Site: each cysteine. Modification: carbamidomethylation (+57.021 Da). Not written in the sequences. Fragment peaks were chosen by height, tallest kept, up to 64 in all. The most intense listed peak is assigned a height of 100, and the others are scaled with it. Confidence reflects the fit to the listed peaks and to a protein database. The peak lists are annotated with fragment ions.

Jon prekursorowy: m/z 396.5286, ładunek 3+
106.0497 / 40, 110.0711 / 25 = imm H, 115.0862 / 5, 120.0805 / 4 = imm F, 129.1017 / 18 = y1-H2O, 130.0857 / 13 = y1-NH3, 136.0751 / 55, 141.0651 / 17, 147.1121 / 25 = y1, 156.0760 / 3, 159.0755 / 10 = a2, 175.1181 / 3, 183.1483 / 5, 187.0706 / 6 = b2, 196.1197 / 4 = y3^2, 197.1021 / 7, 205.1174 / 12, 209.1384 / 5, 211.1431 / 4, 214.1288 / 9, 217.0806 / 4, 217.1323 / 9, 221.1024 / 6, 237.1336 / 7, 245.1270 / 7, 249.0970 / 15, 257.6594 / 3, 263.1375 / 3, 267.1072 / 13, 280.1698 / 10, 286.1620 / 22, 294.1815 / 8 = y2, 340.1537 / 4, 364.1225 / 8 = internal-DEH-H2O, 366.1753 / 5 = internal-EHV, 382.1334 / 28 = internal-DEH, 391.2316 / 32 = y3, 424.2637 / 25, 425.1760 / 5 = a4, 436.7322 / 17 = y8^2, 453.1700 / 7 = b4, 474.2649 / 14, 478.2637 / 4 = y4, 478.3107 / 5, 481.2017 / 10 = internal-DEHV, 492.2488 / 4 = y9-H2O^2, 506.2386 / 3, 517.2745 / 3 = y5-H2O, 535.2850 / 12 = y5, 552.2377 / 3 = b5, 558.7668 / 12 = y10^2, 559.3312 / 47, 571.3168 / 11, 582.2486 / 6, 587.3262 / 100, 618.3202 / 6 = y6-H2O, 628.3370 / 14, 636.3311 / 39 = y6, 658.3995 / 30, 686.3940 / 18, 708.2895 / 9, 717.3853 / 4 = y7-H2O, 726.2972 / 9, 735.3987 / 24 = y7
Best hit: ADEHVTGSPFK (secure)
Calculated mass: 1186.5619 Da | Precursor mass error: +1.8 ppm | Matched intensity: 38% | Bond coverage: 10 of 10 | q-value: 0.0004 | Cleavage: one end was not made by the enzyme | Order taken from the database: none

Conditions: Organism: Actinia fragacea. Recorded for this sample: extract: SDT buffer protein extract, trypsin digest. Proteolysis: trypsin. The spectra were recorded on Q Exactive HF.